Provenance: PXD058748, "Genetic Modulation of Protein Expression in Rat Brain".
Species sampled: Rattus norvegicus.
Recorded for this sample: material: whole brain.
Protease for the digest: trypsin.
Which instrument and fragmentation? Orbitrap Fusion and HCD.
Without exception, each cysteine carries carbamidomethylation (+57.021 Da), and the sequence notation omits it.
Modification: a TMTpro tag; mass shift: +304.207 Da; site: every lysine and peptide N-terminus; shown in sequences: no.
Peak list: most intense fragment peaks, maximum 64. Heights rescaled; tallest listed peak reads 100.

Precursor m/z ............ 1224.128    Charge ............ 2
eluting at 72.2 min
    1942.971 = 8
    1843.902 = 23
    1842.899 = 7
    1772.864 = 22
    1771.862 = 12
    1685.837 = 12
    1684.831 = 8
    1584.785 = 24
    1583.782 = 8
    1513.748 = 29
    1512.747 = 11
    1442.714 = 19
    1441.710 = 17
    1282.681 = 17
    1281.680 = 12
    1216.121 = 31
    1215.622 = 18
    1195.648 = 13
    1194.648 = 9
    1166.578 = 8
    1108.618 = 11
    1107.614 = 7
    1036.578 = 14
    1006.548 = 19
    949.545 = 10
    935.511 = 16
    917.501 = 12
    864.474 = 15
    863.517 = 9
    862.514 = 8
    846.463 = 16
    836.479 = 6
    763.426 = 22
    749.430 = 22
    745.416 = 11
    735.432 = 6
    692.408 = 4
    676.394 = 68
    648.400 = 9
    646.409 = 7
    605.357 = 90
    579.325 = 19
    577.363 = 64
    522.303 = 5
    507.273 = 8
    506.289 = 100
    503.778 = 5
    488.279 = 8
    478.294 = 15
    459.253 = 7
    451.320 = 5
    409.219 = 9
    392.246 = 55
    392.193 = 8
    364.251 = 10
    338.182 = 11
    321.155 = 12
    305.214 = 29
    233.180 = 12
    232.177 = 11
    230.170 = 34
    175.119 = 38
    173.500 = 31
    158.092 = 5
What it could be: {"SNVASTAACSSASSLGLGLAYR": 0.99}
Modifications: only the fixed ones
Cleavages seen: 21 of 21
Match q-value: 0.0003
Source protein: Alpha-internexin (Ina, P23565)
Position in protein: 46-67
Protein's organism: Rattus norvegicus
Order not shown by the fragments: none
Ions assigned:
    1942.971 = 8 unknown
    1843.902 = 23 unknown
    1842.899 = 7 y19
    1772.864 = 22 y18 M+1
    1771.862 = 12 y18
    1685.837 = 12 y17 M+1
    1684.831 = 8 y17
    1584.785 = 24 unknown
    1583.782 = 8 y16
    1513.748 = 29 unknown
    1512.747 = 11 y15
    1442.714 = 19 y14 M+1
    1441.710 = 17 y14
    1282.681 = 17 y13 M+1
    1281.680 = 12 y13
    1216.121 = 31 parent-NH3++ M+1
    1215.622 = 18 parent-NH3++
    1195.648 = 13 unknown
    1194.648 = 9 y12
    1166.578 = 8 b9
    1108.618 = 11 unknown
    1107.614 = 7 y11
    1036.578 = 14 y10
    1006.548 = 19 b8
    949.545 = 10 y9
    935.511 = 16 b7
    917.501 = 12 b7-H2O
    864.474 = 15 b6
    863.517 = 9 y8 M+1
    862.514 = 8 y8
    846.463 = 16 b6-H2O
    836.479 = 6 a6
    763.426 = 22 b5
    749.430 = 22 y7
    745.416 = 11 b5-H2O
    735.432 = 6 a5
    692.408 = 4 y6
    676.394 = 68 b4
    648.400 = 9 a4
    646.409 = 7 unknown
    605.357 = 90 b3
    579.325 = 19 y5
    577.363 = 64 a3
    522.303 = 5 y4
    507.273 = 8 unknown
    506.289 = 100 b2
    503.778 = 5 unknown
    488.279 = 8 b2-H2O
    478.294 = 15 a2
    459.253 = 7 unknown
    451.320 = 5 unknown
    409.219 = 9 y3
    392.246 = 55 b1
    392.193 = 8 y3-NH3
    364.251 = 10 a1
    338.182 = 11 y2
    321.155 = 12 y2-NH3
    305.214 = 29 cleaved tag
    233.180 = 12 unknown
    232.177 = 11 unknown
    230.170 = 34 unknown
    175.119 = 38 y1
    173.500 = 31 unknown
    158.092 = 5 y1-NH3